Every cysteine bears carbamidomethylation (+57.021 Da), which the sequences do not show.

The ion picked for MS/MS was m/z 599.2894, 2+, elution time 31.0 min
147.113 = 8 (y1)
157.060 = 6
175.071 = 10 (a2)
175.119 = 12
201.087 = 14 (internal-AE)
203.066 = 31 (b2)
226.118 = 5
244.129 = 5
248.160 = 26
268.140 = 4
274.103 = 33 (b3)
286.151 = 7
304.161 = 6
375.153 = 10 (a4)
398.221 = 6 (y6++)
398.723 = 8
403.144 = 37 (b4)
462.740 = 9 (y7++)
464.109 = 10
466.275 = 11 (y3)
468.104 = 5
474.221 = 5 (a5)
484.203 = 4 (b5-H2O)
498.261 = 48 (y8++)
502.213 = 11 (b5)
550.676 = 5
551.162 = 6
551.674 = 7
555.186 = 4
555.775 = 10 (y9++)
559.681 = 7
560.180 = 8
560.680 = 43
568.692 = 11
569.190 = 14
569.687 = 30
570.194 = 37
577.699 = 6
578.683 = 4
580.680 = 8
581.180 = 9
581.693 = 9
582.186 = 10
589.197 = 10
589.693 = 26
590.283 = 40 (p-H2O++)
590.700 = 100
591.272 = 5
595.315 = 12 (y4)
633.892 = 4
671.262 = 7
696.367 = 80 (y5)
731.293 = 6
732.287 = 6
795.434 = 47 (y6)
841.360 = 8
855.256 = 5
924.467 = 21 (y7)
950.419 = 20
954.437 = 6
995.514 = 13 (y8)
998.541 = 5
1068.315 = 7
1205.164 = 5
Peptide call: SDAEVTEYRK
P(correct): 0.99
Molecular formula: C50H80N14O20
Precursor error: -2.6 ppm
Share of listed intensity explained: 46%
Backbone bonds with an ion: 8 of 9
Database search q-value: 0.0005
Order not shown by the fragments: Y8-R9

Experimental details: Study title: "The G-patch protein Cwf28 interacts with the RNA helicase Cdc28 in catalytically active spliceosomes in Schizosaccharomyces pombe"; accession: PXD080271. The sample was taken from Schizosaccharomyces pombe. The sample: strain: h- cwf28-TAP::KanMX4; genotype: Cwf28 C-terminally TAP-tagged; material: tandem affinity purification eluate from cells; treatment: bait: Cwf28-TAP; medium: YE + 5S, 32 °C; extract: tandem affinity purification, tryptic digest. Proteolytic enzyme: trypsin. Measured on LTQ Orbitrap Elite (HCD).